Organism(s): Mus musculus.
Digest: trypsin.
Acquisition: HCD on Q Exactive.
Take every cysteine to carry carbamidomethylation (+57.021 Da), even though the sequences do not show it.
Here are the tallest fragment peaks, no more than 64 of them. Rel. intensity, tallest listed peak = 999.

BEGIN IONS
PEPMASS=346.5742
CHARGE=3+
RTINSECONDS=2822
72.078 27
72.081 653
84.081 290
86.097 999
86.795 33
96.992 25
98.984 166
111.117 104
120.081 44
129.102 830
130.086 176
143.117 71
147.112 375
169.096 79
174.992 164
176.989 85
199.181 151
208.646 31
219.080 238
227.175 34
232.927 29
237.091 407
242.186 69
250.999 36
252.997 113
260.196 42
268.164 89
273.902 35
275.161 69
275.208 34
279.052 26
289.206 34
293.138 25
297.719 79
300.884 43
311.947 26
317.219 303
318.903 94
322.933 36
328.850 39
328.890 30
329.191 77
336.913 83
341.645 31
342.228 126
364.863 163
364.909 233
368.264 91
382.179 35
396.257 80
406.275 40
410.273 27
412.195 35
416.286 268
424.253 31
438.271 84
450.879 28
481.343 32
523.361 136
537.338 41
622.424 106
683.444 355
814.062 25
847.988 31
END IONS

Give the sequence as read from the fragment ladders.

The neutral mass calculated from the precursor m/z 346.5742 and charge 3+ is 1036.701 Da.

y ladder, starting at 19.018 for water plus a proton, read from the C-terminus:
y1 147.112: +128.094 = K
y2 260.196: +113.084 = L/I
y3 317.219: +57.023 = G
y4 416.286: +99.067 = V
y? 683.444: +267.158 = a gap of unknown composition
Last y -> MH+ (whole peptide): 354.26 = a gap of unknown composition

We read the b series from the N-terminus, starting from a proton (1.007):
b2 227.175: +226.168 = a mass that would fit L/I + L/I
b? 523.361: +296.186 = a gap of unknown composition
b? 622.424: +99.063 = V

Between the cleavages of b 227.175 and y 683.444, by the precursor mass: 128.10 = K
Between the cleavages of b 523.361 and y 683.444, by the precursor mass: 168.09 = a gap that fits A + P (order open)

Together the steps give {226.168}K{168.09}VVGLK, with each open stretch written as its mass. Read L as L or I.

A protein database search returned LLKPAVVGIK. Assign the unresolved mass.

The gap of 226.168 is LL, calculated 226.168.
The gap of 168.09 is PA, calculated 168.090.
The peptide's calculated mass is 1036.701 Da.

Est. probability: 99%
Fragment annotation: immonium V = 72.081; immonium K-17 = 84.081; immonium L/I = 86.097; y_1-18 = 129.102; y_1-17 = 130.086; y_1 = 147.112; PA internal = 169.096; a_2 = 199.181; y_4^2 = 208.646; b_2 = 227.175; y_2-18 = 242.186; y_2 = 260.196; PAV internal = 268.164; y_3 = 317.219; y_7^2 = 342.228; KPAV internal = 396.257; y_8^2 = 406.275; LKPA internal = 410.273; y_4 = 416.286; PAVVG internal = 424.253; b_5 = 523.361; PAVVGI internal = 537.338; b_6 = 622.424; y_7 = 683.444